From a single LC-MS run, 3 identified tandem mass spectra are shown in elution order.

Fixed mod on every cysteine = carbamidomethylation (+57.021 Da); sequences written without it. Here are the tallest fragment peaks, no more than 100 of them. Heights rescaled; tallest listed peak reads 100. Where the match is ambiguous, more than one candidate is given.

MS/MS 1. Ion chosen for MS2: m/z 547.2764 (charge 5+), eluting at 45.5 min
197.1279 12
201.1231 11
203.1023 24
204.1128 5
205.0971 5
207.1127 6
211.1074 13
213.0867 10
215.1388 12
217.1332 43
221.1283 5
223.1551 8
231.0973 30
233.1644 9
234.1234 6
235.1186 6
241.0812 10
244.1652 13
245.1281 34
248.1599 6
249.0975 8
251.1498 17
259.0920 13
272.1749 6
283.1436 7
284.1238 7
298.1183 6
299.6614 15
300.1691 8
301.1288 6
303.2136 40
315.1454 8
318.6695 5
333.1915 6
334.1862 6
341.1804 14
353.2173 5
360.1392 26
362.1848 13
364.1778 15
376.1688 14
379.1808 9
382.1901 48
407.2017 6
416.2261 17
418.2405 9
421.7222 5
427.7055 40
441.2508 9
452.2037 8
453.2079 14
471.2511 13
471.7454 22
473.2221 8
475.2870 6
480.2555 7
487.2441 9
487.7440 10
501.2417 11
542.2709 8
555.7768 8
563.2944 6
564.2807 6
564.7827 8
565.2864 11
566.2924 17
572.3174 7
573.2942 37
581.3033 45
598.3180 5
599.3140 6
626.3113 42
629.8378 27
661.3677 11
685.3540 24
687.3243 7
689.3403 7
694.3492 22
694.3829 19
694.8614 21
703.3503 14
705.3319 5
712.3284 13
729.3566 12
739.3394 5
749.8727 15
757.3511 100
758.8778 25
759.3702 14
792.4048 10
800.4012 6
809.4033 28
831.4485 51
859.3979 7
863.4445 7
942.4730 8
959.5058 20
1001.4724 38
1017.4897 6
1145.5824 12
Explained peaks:
  197.1279 internal-IT-H2O
  203.1023 internal-TE-CO
  213.0867 internal-TE-H2O
  215.1388 internal-IT
  223.1551 internal-LH-CO
  231.0973 internal-TE
  235.1186 internal-HP
  241.0812 internal-EE-H2O
  245.1281 b2
  251.1498 internal-LH
  259.0920 internal-EE
  272.1749 internal-LW-CO
  300.1691 internal-LW
  303.2136 y2
  315.1454 internal-WQ
  360.1392 internal-TEE
  364.1778 b3-H2O
  376.1688 internal-PFM
  379.1808 b6²⁺
  382.1901 b3
  416.2261 y6²⁺
  418.2405 y3
  427.7055 b7²⁺
  452.2037 internal-WQH
  471.2511 y7-H2O²⁺
  471.7454 y7-NH3²⁺
  473.2221 internal-PFMP
  480.2555 y7²⁺
  501.2417 b8²⁺
  542.2709 internal-QHIY
  563.2944 y4-H2O
  564.2807 y4-NH3
  564.7827 y8-NH3²⁺
  565.2864 internal-LWQH
  566.2924 internal-LWQH+i
  573.2942 y8²⁺
  581.3033 y4
  598.3180 a5
  626.3113 b5
  629.8378 y9²⁺
  685.3540 y10-H2O²⁺
  694.3829 y5
  729.3566 a6
  739.3394 b6-H2O
  749.8727 y11-H2O²⁺
  757.3511 b6
  758.8778 y11²⁺
  800.4012 y12-H2O²⁺
  809.4033 y12²⁺
  831.4485 y6
  942.4730 y7-NH3
  959.5058 y7
  1001.4724 b8
  1145.5824 y8
Proposed peptide: MLHPFMPFITEELWQHIYDRK isolated at M+1 [0.99]
Monoisotopic mass: 2730.3451 Da
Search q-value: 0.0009
Neutral mass: 2731.346 Da (M+1 peak)
Order not fixed by the main ion series: M1-L2, P4-F5, R20-K21

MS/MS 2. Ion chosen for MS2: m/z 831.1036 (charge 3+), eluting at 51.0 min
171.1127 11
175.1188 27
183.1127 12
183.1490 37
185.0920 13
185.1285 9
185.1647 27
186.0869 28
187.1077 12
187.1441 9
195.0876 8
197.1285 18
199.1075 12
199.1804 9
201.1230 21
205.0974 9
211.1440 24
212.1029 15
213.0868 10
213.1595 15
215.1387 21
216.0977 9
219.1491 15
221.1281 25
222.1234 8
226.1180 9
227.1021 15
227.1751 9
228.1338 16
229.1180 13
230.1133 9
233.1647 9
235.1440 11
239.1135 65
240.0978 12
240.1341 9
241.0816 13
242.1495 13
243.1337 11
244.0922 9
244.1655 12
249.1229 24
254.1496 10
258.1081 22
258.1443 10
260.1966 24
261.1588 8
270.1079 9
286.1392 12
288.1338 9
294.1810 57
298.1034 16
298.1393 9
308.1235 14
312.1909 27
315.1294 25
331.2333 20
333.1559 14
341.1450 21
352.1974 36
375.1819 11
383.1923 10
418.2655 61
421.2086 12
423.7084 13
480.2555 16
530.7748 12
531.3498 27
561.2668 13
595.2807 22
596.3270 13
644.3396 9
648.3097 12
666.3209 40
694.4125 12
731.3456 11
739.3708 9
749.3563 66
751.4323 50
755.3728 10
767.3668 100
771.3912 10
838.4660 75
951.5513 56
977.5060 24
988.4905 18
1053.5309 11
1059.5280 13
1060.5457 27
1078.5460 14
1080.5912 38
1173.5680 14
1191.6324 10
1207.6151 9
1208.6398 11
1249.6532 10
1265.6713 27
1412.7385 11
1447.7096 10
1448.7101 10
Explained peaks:
  171.1127 internal-TP-CO
  183.1490 internal-PL-CO
  185.1285 internal-AL
  186.0869 internal-GQ
  187.1441 internal-LT-CO
  197.1285 internal-LT-H2O
  199.1075 internal-TP
  201.1230 y4-NH3²⁺
  205.0974 internal-FG
  211.1440 internal-PL
  215.1387 internal-LT
  216.0977 internal-QD-CO
  221.1281 internal-TF-CO
  230.1133 internal-QE-CO
  239.1135 b2
  240.0978 internal-QE-H2O
  240.1341 internal-LSG-H2O
  242.1495 internal-LQ
  243.1337 internal-EL
  244.0922 internal-QD
  249.1229 internal-TF
  258.1081 internal-QE
  258.1443 internal-LSG
  260.1966 y2
  294.1810 internal-TPL-H2O
  308.1235 internal-SGY
  312.1909 internal-TPL
  315.1294 internal-QDA
  331.2333 y3
  333.1559 internal-FGQ
  352.1974 b3
  375.1819 b7-H2O²⁺
  418.2655 y4
  421.2086 internal-LSGY
  423.7084 b8-H2O²⁺
  480.2555 b4
  530.7748 b10-H2O²⁺
  531.3498 y5
  595.2807 b5
  644.3396 internal-PLTFGQ
  648.3097 b6-H2O
  666.3209 b6
  694.4125 y6
  739.3708 a7
  749.3563 b7-H2O
  751.4323 y7
  767.3668 b7
  838.4660 y8
  951.5513 y9
  977.5060 b9
  1060.5457 b10-H2O
  1078.5460 b10
  1080.5912 y10
  1191.6324 y11-NH3
  1207.6151 b11-H2O
  1208.6398 y11
  1265.6713 y12
  1412.7385 y13
Proposed peptide: THLQDATPLTFGQELSGYISALK isolated at M+1 [0.99]
Monoisotopic mass: 2489.2802 Da
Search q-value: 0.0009
Neutral mass: 2490.289 Da (M+1 peak)
Order not fixed by the main ion series: T1-H2, P8-L9, L22-K23

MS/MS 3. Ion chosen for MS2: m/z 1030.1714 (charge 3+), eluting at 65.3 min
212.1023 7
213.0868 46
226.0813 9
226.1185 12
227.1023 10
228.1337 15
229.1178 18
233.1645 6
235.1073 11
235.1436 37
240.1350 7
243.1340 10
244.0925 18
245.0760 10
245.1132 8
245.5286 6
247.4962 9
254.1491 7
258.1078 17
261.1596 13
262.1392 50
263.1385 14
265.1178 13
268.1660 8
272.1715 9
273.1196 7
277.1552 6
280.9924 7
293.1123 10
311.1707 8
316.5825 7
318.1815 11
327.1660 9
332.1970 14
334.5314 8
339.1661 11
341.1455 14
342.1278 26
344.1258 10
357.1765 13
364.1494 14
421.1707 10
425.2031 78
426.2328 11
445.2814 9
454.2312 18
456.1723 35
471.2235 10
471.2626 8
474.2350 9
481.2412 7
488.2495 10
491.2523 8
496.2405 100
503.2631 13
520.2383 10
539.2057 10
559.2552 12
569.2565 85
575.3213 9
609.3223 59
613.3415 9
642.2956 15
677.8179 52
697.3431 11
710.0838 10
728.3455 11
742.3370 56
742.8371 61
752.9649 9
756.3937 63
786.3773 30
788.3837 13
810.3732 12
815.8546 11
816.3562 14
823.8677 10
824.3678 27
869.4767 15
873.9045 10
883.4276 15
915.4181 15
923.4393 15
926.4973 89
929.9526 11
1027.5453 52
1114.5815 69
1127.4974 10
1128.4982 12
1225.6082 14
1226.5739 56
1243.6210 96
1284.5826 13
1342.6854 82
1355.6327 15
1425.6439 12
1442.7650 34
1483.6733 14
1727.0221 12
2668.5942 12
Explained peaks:
  213.0868 b2
  226.0813 internal-EN-H2O
  227.1023 internal-PE
  228.1337 internal-NL
  229.1178 internal-EV
  233.1645 internal-LF-CO
  235.1073 internal-AY
  235.1436 internal-YV-CO
  244.0925 internal-EN
  245.0760 internal-DE
  245.1132 y2-NH3
  258.1078 internal-GAE
  261.1596 internal-LF
  262.1392 y2
  263.1385 internal-YV
  265.1178 internal-EY-CO
  293.1123 internal-EY
  318.1815 internal-GLF
  332.1970 internal-FLA
  339.1661 internal-ENL-H2O
  341.1455 internal-PEN
  342.1278 b3
  357.1765 internal-ENL
  364.1494 internal-AEY
  421.1707 internal-GAEY
  425.2031 y3
  426.2328 y7-H2O²⁺
  445.2814 internal-LFLA
  454.2312 internal-PENL
  456.1723 b4
  491.2523 internal-EYVV
  496.2405 y4
  569.2565 b5
  609.3223 y5
  642.2956 b11²⁺
  677.8179 b12²⁺
  697.3431 b6
  742.3370 b13²⁺
  742.8371 b13²⁺+i
  756.3937 y6
  823.8677 b14²⁺
  824.3678 b14²⁺+i
  869.4767 y7
  883.4276 b7
  926.4973 y8
  1027.5453 y9
  1114.5815 y10
  1127.4974 b9
  1128.4982 b9+i
  1225.6082 y11-H2O
  1226.5739 b10
  1243.6210 y11
  1342.6854 y12
  1483.6733 b13
Proposed peptide: DPENLKWDEVGAEYVVESTGLFLAYDK isolated at M+1 [0.99]
Monoisotopic mass: 3086.4761 Da
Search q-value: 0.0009
Neutral mass: 3087.492 Da (M+1 peak)
Order not fixed by the main ion series: D1-P2, D8-E9, D26-K27

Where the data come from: The sample was digested using trypsin. Fragment spectra were generated by HCD and measured on Q Exactive.